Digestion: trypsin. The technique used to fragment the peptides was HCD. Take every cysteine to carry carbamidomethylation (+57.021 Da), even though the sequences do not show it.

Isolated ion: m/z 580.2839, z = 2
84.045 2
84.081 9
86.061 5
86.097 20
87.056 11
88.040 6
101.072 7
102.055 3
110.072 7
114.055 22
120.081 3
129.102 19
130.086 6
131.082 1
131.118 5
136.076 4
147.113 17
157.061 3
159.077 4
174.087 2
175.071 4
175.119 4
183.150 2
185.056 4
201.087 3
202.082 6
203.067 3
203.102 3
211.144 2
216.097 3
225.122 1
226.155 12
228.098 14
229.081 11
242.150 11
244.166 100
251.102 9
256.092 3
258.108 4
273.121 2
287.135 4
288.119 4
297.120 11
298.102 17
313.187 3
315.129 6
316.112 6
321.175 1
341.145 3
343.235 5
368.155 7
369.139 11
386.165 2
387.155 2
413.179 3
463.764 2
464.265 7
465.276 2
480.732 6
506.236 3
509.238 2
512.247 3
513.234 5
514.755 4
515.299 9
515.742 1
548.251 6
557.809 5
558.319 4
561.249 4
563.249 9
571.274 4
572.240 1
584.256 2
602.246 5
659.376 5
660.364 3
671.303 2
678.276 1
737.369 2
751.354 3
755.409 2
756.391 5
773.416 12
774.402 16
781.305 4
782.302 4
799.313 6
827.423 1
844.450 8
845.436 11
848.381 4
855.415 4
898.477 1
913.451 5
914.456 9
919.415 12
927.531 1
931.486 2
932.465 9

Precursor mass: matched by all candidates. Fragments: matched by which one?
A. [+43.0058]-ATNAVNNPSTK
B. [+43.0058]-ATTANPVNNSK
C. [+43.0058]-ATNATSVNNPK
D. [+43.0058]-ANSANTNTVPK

Answer: D ([+43.0058]-ANSANTNTVPK). Match counts for b and y ions: 2 for A, 2 for B, 3 for C and 10 for D.

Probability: 90%
Marked peaks:
- y1+, 147.113
- y2+, 244.166
- y3+, 343.235
- y5+, 558.319
- y6+, 659.376
- y7+, 773.416
- y8+, 844.450
- y9+, 931.486
- b4+, 387.155
- b6+, 602.246
- y1-H2O+, 129.102
- y1-NH3+, 130.086
- y2-H2O+, 226.155
- y7-H2O+, 755.409
- y7-NH3+, 756.391
- y8-NH3+, 827.423
- y9-NH3+, 914.456
- y10-NH3++, 514.755
- a1+, 87.056
- precursor-H2O++, 571.274
- int(NSA), 273.121
- int(ANT), 287.135
- K-NH3 immonium, 84.081